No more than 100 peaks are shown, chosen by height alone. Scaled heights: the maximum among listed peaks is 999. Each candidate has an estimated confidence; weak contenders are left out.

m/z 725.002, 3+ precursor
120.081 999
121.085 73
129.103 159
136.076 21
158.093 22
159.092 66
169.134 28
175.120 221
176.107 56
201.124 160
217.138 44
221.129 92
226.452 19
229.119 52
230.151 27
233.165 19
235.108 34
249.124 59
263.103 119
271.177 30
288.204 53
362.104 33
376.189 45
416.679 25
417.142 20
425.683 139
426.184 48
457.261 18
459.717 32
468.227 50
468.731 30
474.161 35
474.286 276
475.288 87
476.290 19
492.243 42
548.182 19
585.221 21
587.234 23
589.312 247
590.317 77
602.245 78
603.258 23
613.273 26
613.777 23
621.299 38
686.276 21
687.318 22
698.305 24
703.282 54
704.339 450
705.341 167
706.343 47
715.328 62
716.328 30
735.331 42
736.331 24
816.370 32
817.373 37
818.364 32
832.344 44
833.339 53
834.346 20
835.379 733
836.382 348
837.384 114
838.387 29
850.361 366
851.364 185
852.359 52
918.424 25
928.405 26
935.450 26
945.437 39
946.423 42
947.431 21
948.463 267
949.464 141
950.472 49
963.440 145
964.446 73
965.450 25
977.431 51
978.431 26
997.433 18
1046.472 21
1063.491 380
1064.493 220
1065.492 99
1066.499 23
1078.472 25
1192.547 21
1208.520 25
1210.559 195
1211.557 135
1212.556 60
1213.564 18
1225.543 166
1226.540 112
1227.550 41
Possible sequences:
1) FTKDENDLFDIMDDWLR [99%]
PTMs: none
Calculated mass: 2171.9834 Da
Backbone bonds with an ion: 13 of 16
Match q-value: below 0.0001
Measured neutral mass: 2171.984 Da
Residues the ladder does not order: F1-T2, K3-D4, E5-N6
Ion assignments: {"120.081": "immonium F", "835.379": "y_6", "704.339": "y_5", "1063.491": "y_8", "850.361": "b_7", "836.382": "y_6 13C", "474.286": "y_3", "948.463": "y_7", "589.312": "y_4", "175.120": "y_1", "1064.493": "y_8 13C", "1210.559": "y_9", "851.364": "b_7 13C", "705.341": "y_5 13C", "1225.543": "b_10", "201.124": "internal-DL-CO", "963.440": "b_8", "949.464": "y_7 13C", "425.683": "b_7^2", "1211.557": "y_9 13C", "263.103": "internal-FD", "837.384": "y_6 13C2", "1226.540": "b_10 13C", "1065.492": "y_8 13C2", "221.129": "a_2", "475.288": "y_3 13C", "590.317": "y_4 13C", "964.446": "b_8 13C", "121.085": "immonium F 13C", "159.092": "immonium W", "1212.556": "y_9 13C2", "249.124": "b_2", "288.204": "y_2", "833.339": "b_7-NH3", "229.119": "internal-DL", "950.472": "y_7 13C2", "426.184": "b_7^2 13C", "706.343": "y_5 13C2", "376.189": "internal-DLF", "832.344": "b_7-H2O", "735.331": "b_6", "946.423": "b_8-NH3", "492.243": "b_4", "1227.550": "b_10 13C2", "945.437": "b_8-H2O", "817.373": "y_6-H2O", "235.108": "internal-FD-CO", "362.104": "internal-MDD", "271.177": "y_2-NH3", "838.387": "y_6 13C3", "230.151": "internal-TK", "935.450": "a_8", "613.273": "b_10^2", "416.679": "b_7-H2O^2", "965.450": "b_8 13C2", "1208.520": "b_10-NH3", "736.331": "b_6 13C", "613.777": "b_10^2 13C", "1066.499": "y_8 13C3", "687.318": "y_5-NH3", "158.093": "y_1-NH3", "1192.547": "y_9-H2O", "947.431": "b_8-NH3 13C", "1046.472": "y_8-NH3", "834.346": "b_7-NH3 13C", "417.142": "internal-DDW", "548.182": "internal-MDDW", "476.290": "y_3 13C2", "1213.564": "y_9 13C3", "457.261": "y_3-NH3"}

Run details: The proteins underwent trypsin digestion. Fragmentation technique: HCD.